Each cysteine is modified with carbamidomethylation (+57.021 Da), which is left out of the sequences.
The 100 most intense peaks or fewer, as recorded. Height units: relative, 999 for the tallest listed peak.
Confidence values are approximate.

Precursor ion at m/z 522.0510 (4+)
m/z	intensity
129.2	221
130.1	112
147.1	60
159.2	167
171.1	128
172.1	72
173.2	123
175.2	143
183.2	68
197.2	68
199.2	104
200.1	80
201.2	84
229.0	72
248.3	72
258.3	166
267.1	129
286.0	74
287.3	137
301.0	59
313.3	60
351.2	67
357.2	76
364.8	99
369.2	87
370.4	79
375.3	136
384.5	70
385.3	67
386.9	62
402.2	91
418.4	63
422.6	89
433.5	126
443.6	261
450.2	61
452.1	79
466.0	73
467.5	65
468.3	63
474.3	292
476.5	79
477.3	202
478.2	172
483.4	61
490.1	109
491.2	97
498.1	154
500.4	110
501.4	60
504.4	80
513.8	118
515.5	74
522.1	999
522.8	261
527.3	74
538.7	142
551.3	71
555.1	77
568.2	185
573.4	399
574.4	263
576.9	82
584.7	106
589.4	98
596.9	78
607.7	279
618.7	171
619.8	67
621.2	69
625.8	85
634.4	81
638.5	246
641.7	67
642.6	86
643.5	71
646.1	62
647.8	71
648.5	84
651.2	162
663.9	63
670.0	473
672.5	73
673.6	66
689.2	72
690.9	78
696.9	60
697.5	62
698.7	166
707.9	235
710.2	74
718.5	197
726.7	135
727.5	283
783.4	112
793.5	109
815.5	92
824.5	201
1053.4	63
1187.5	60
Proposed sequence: LKQLSAEKGEELSVVVVEK, probability 99%
PTMs: none
Molecular formula: C92H161N23O31
Cleavages seen: 9 of 18
Measured neutral mass: 2084.175 Da
What each peak is: 573.4 (y5), 474.3 (y4), 607.7 (b11^2), 129.2 (y1-18), 375.3 (y3), 672.5 (y6), 663.9 (b12^2), 483.4 (b4), 147.1 (y1), 1187.5 (y11)

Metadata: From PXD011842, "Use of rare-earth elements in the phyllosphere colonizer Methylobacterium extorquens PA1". In terms of species, the sample is from Methylorubrum extorquens PA1. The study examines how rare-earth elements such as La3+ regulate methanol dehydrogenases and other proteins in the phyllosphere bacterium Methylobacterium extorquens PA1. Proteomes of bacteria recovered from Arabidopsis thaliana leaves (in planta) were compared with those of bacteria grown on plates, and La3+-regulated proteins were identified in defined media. Digestion protease: trypsin. Instrument and fragmentation method: Orbitrap Fusion, HCD. Fragment tolerance: 0.5 m/z.